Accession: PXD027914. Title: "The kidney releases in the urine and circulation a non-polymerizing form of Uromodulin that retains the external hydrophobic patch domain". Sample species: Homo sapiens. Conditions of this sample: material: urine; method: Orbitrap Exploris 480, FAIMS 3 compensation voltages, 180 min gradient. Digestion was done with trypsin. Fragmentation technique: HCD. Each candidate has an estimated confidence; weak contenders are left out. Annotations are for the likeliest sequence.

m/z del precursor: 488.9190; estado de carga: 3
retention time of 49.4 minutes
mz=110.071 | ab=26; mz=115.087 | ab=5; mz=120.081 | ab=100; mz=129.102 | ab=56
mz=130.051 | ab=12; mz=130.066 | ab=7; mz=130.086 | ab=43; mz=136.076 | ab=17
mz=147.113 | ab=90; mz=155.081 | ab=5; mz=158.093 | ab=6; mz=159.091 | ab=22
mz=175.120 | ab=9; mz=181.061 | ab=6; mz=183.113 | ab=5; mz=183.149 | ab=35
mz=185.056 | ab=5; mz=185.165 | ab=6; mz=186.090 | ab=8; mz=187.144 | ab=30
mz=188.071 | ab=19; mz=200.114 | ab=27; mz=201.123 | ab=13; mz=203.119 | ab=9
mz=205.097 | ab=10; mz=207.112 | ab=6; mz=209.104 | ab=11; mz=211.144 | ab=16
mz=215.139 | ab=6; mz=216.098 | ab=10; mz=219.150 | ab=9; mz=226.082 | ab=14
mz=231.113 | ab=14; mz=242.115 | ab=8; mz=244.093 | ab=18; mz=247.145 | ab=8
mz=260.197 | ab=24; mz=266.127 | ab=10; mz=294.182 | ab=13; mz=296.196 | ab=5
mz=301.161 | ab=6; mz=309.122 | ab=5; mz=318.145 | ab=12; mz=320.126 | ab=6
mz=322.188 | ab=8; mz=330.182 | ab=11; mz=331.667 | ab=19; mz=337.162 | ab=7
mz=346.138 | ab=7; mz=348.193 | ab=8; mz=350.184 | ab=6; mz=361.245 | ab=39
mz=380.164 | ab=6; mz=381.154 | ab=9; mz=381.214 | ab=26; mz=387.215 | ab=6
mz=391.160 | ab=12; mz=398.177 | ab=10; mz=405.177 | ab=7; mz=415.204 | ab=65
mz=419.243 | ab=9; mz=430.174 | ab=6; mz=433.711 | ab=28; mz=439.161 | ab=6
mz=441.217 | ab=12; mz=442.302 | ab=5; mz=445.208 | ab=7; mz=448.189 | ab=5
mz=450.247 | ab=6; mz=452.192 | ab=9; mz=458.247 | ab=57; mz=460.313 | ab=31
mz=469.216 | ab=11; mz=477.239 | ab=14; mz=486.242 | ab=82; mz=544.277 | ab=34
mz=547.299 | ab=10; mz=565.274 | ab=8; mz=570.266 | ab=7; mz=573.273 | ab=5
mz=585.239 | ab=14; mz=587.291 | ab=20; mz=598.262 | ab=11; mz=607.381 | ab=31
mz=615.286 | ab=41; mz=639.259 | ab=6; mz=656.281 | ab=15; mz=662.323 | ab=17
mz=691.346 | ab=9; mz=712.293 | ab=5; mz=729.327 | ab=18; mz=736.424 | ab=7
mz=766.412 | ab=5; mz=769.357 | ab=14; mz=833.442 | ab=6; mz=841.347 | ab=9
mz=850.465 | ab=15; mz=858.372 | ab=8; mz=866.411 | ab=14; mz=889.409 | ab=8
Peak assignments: 147.11 y1, 260.20 y2, 361.25 y3, 460.31 y4, 607.38 y5, 736.42 y6, 850.47 y7, 200.11 b1, 301.16 b2, 415.20 b3, 486.24 b4, 615.29 b5, 729.33 b6, 858.37 b7, 129.10 y1-H2O, 130.09 y1-NH3, 442.30 y4-H2O, 833.44 y7-NH3, 398.18 b3-NH3, 469.22 b4-NH3, 598.26 b5-NH3, 841.35 b7-NH3, 458.25 a4, 587.29 a5, 183.11 VT-H2O internal, 187.14 TI-CO internal, 201.12 VT internal, 215.14 TI internal, 216.10 TN internal, 219.15 FV-CO internal, 226.08 EN-H2O internal, 244.09 EN internal, 247.15 FV internal, 330.18 FVT-H2O internal, 348.19 FVT internal, 391.16 NEF internal, 120.08 Imm-F
Top candidate: (+43.01)-RTNAENEFVTIK (prob. 0.90)
Modified residues: carbamylation on the N-terminus
Calculated monoisotopic mass: 1463.7369 Da
Precursor error: -1.1 ppm
Intensity explained: 58%
Bond coverage: 11 of 11
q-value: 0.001
Neutral mass: 1463.735 Da